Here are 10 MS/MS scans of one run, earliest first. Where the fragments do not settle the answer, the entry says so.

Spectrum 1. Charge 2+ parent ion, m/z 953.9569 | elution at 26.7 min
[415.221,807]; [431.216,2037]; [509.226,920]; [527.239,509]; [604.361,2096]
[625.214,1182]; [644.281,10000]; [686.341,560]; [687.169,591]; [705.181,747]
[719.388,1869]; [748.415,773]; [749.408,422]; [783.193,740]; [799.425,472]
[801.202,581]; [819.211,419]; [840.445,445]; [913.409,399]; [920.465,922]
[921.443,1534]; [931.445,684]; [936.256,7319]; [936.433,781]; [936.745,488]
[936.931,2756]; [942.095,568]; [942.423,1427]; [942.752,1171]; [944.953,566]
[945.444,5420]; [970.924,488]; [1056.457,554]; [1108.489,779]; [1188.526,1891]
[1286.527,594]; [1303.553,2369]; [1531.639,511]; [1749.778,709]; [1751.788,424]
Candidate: (+229.16)-NNNNIC(+57.02)NDDNNK(+229.16) (0.90)
PTMs: a TMT 6/10/11-plex tag on the N-terminus, carbamidomethylation on C6 and a TMT 6/10/11-plex tag on K12
Calculated mass: 1905.9005 Da
Matched peaks: 604.361: y3 | 686.341: b4 | 719.388: y4 | 799.425: b5 | 942.423: b6-NH3 | 944.953: prec-H2O++ | 945.444: prec-NH3++ | 1108.489: y7 | 1188.526: b8 | 1286.527: b9-NH3 | 1303.553: b9 | 1531.639: b11

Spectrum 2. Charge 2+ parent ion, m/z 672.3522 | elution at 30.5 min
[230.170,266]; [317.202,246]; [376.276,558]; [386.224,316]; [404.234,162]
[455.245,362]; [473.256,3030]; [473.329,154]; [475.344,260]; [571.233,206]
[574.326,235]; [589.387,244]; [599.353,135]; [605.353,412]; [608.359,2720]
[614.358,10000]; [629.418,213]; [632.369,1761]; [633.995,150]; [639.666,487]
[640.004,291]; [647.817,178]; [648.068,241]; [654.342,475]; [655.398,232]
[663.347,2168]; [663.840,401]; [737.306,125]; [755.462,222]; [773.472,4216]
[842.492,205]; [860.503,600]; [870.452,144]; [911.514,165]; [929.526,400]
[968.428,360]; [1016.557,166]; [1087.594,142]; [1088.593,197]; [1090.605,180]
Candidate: (+229.16)-SSS(+79.97)PSNVK(+229.16) (0.80); (+229.16)-SS(+79.97)SPSNVK(+229.16) (0.15)
Matched peaks (top candidate): 230.170: intact tag | 317.202: b1 | 376.276: y1 | 386.224: b2-H2O | 404.234: b2 | 473.256: b3-H3PO4 | 475.344: y2 | 571.233: b3 | 589.387: y3 | 663.347: prec-H2O++ | 663.840: prec-NH3++ | 737.306: b5-H2O | 755.462: y5-H2O | 773.472: y5 | 842.492: y6-H3PO4 | 870.452: b7-H3PO4 | 929.526: y7-H3PO4 | 968.428: b7

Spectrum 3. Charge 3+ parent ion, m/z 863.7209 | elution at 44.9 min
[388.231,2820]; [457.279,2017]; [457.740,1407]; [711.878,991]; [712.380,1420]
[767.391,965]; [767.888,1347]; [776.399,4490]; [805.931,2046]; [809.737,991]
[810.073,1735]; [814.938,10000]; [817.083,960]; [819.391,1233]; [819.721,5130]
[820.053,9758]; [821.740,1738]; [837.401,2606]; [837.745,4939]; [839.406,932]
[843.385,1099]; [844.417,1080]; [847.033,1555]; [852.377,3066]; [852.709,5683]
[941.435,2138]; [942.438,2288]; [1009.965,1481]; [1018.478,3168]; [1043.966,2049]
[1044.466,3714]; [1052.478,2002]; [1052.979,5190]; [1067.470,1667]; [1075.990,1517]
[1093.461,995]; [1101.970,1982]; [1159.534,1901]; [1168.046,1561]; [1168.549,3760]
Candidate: (+229.16)-DMVRNS(+79.97)YNNNNNNNIDVNR (0.60)
Matched peaks: 388.231: y3 | 457.740: b6-H3PO4++ | 712.380: y6-H2O | 844.417: y7 | 941.435: y8-NH3 | 942.438: y8-NH3 iso1 | 1043.966: b15++ | 1044.466: b15++ iso1 | 1052.478: b16-H3PO4++ | 1168.549: y10-H2O

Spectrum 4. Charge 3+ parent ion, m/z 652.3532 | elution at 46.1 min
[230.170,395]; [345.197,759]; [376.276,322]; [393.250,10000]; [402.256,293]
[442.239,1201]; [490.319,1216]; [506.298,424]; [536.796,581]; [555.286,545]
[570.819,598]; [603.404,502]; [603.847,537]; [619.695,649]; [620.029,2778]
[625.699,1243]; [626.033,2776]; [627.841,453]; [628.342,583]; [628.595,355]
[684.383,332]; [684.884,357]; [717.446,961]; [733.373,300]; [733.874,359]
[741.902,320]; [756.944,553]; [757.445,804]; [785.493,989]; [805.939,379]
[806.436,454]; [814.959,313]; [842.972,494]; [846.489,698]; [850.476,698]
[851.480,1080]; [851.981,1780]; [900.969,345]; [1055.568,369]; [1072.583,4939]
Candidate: (+229.16)-DK(+229.16)T(+79.97)PEENINK(+229.16) (0.99)
PTMs: a TMT 6/10/11-plex tag on the N-terminus, a TMT 6/10/11-plex tag on K2, phosphorylation on T3 and a TMT 6/10/11-plex tag on K10
Calculated mass: 1954.0381 Da
Matched peaks: 230.170: intact tag | 345.197: b1 | 376.276: y1 | 393.250: b3-H3PO4++ | 442.239: b3++ | 490.319: y2 | 506.298: b5-H3PO4++ | 536.796: y7++ | 555.286: b5++ | 570.819: b6-H3PO4++ | 603.404: y3 | 619.695: prec-H3PO4+++ | 627.841: b7-H3PO4++ | 628.342: b7-H3PO4++ iso1 | 684.383: b8-H3PO4++ | 684.884: b8-H3PO4++ iso1 | 717.446: y4 | 733.373: b8++ | 733.874: b8++ iso1 | 756.944: y9-H3PO4++ | 757.445: y9-H3PO4++ iso1 | 785.493: b3-H3PO4 | 805.939: y9++ | 806.436: y9++ iso1 | 846.489: y5 | 1055.568: y7-NH3 | 1072.583: y7

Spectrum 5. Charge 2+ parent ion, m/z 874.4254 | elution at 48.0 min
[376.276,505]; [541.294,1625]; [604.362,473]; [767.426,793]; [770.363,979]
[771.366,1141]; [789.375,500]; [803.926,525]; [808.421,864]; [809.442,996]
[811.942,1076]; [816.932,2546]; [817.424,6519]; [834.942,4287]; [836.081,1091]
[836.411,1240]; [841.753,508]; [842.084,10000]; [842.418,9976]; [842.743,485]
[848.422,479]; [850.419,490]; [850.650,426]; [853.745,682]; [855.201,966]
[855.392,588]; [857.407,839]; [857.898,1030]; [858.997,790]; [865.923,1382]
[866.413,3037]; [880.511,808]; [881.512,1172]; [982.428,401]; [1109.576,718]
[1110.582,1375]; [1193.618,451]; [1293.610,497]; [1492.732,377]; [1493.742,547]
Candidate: (+229.16)-NNT(+79.97)NDIYNNK(+229.16) (0.90)
PTMs: a TMT 6/10/11-plex tag on the N-terminus, phosphorylation on T3 and a TMT 6/10/11-plex tag on K10
Calculated mass: 1746.8344 Da
Matched peaks: 376.276: y1 | 541.294: b3-H3PO4 | 604.362: y3 | 767.426: y4 | 770.363: b5-H3PO4 | 880.511: y5 | 1109.576: y7

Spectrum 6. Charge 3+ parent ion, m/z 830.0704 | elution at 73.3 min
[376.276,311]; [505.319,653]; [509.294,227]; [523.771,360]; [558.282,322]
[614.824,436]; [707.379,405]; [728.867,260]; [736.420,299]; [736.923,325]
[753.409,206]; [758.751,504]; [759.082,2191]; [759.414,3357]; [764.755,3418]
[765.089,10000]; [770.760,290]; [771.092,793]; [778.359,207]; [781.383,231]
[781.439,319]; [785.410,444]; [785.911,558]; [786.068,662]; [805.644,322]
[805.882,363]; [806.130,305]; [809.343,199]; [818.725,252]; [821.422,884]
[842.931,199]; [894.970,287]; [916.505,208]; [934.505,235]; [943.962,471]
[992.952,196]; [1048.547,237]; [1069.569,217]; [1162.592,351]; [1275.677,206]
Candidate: (+229.16)-YS(+79.97)K(+229.16)ES(+79.97)INNINSDEK(+229.16) (0.95)
PTMs: a TMT 6/10/11-plex tag on the N-terminus, phosphorylation on S2, a TMT 6/10/11-plex tag on K3, phosphorylation on S5 and a TMT 6/10/11-plex tag on K14
Calculated mass: 2487.1904 Da
Matched peaks: 376.276: y1 | 505.319: y2 | 523.771: b4++ | 558.282: b5-H3PO4++ | 614.824: b6-H3PO4++ | 707.379: y4 | 728.867: b8-H3PO4++ | 785.410: b9-H3PO4++ | 785.911: b9-H3PO4++ iso1 | 821.422: y5 | 934.505: y6 | 1048.547: y7 | 1162.592: y8 | 1275.677: y9

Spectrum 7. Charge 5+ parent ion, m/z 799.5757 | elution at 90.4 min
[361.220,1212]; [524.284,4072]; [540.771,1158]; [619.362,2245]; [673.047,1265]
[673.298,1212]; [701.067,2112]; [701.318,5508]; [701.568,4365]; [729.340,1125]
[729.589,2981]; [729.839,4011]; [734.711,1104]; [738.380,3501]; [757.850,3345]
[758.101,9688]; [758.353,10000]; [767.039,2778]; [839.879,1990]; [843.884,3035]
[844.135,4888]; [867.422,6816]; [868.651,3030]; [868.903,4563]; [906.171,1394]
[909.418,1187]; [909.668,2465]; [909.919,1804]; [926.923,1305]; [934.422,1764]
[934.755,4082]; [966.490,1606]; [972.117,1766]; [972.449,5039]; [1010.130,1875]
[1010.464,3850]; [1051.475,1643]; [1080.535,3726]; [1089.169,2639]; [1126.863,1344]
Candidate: (+229.16)-S(+79.97)DEEDNESVK(+229.16)HENHVNDGNLLNVEDVYSVR (0.65); (+229.16)-SDEEDNES(+79.97)VK(+229.16)HENHVNDGNLLNVEDVYSVR (0.25)
Matched peaks (top candidate): 361.220: y3 | 524.284: y4 | 540.771: y9++ | 738.380: y6 | 867.422: y7 | 934.422: b20+++ | 934.755: b20+++ iso1 | 966.490: y8 | 972.117: b21+++ | 972.449: b21+++ iso1 | 1010.130: b22+++ | 1010.464: b22+++ iso1 | 1080.535: y9

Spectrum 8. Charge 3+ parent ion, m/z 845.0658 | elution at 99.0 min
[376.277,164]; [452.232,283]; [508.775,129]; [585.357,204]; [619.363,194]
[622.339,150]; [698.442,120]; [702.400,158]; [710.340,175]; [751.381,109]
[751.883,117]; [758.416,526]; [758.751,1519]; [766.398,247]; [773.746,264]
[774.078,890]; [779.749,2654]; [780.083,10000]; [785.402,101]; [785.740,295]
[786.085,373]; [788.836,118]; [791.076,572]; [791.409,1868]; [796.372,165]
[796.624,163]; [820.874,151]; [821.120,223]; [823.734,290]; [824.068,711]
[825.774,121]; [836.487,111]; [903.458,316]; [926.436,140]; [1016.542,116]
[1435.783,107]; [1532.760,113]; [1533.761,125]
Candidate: (+229.16)-NLQLS(+79.97)S(+79.97)EENIIHM(+15.99)NEK(+229.16) (0.90)
PTMs: a TMT 6/10/11-plex tag on the N-terminus, phosphorylation on S5, phosphorylation on S6, oxidation on M13 and a TMT 6/10/11-plex tag on K16
Calculated mass: 2532.1738 Da
Matched peaks: 376.277: y1 | 452.232: y5++ | 508.775: y6++ | 585.357: b3 | 619.363: y3 | 622.339: y8++ | 698.442: b4 | 702.400: y4-CH4SO | 751.381: y10++ | 751.883: y10++ iso1 | 766.398: y4 | 823.734: prec-CH4SO+++ | 824.068: prec-CH4SO+++ iso1 | 903.458: y5 | 1016.542: y6 | 1532.760: b11-H3PO4 | 1533.761: b11-H3PO4 iso1

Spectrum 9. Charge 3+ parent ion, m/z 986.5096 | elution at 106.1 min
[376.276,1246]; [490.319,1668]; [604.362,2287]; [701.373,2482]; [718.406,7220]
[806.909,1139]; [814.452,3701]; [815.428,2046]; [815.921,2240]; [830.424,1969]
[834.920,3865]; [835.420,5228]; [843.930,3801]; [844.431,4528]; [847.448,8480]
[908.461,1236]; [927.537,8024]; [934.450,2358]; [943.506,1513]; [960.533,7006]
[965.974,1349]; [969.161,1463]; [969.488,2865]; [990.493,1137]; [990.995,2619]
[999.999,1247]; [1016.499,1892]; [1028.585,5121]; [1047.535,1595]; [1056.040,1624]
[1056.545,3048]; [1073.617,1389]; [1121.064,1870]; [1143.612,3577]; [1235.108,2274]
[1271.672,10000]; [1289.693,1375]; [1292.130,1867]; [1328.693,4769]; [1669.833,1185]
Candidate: (+229.16)-INDELLTDQGPNEDTLLENNNK(+229.16) (0.99)
PTMs: a TMT 6/10/11-plex tag on the N-terminus and a TMT 6/10/11-plex tag on K22
Calculated mass: 2956.5031 Da
Matched peaks: 376.276: y1 | 490.319: y2 | 604.362: y3 | 701.373: b4 | 718.406: y4 | 806.909: y12-NH3++ | 814.452: b5 | 830.424: y5-NH3 | 834.920: y13-H2O++ | 835.420: y13-NH3++ | 843.930: y13++ | 844.431: y13++ iso1 | 847.448: y5 | 927.537: b6 | 943.506: y6-NH3 | 960.533: y6 | 1028.585: b7 | 1073.617: y7 | 1143.612: b8 | 1271.672: b9 | 1289.693: y9 | 1328.693: b10 | 1669.833: y13-NH3

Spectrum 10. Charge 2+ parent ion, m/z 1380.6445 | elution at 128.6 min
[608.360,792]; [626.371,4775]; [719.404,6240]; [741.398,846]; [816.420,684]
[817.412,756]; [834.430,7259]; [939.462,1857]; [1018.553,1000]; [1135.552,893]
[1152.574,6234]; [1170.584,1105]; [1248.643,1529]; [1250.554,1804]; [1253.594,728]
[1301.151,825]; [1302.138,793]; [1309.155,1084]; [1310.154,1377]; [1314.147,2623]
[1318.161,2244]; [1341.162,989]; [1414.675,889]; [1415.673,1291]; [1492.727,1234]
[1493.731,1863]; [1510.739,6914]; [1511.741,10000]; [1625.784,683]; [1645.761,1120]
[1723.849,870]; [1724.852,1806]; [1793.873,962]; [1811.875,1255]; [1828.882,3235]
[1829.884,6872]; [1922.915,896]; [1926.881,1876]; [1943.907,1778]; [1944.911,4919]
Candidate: (+229.16)-RAFDDAITEFDNVS(+79.97)EDSYK(+229.16) (0.90)
PTMs: a TMT 6/10/11-plex tag on the N-terminus, phosphorylation on S14 and a TMT 6/10/11-plex tag on K19
Calculated mass: 2759.2733 Da
Matched peaks: 608.360: y3-H2O | 626.371: y3 | 719.404: b4 | 741.398: y4 | 816.420: b5-H2O | 817.412: b5-NH3 | 834.430: b5 | 939.462: y6-H3PO4 | 1018.553: b7 | 1152.574: y8-H3PO4 | 1248.643: b9 | 1250.554: y8 | 1414.675: y10-H3PO4 | 1415.673: y10-H3PO4 iso1 | 1492.727: b11-H2O | 1493.731: b11-H2O iso1 | 1510.739: b11 | 1511.741: b11 iso1 | 1723.849: b13 | 1828.882: y14-H3PO4 | 1829.884: y14-H3PO4 iso1 | 1943.907: y15-H3PO4

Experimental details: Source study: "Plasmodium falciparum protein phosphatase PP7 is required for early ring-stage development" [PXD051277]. Species sampled: Plasmodium falciparum 3D7. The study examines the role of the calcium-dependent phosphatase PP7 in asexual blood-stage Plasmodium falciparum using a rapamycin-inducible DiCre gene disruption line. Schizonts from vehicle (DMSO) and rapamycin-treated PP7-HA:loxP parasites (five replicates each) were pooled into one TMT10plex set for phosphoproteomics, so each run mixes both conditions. Experimental condition: strain: 3D7 DiCre PP7-HA:loxP; material: schizonts (saponin-lysed parasite pellet); medium: RPMI 1640 with Albumax II in human erythrocytes; extract: SMOAC phosphopeptide enrichment, basic reversed-phase fractionation; tmt channels: vehicle (DMSO) vs rapamycin-induced PP7 disruption, 5 each; fraction: fraction 4. The digestion used trypsin. Fragmentation by CID; spectra measured on Orbitrap Eclipse.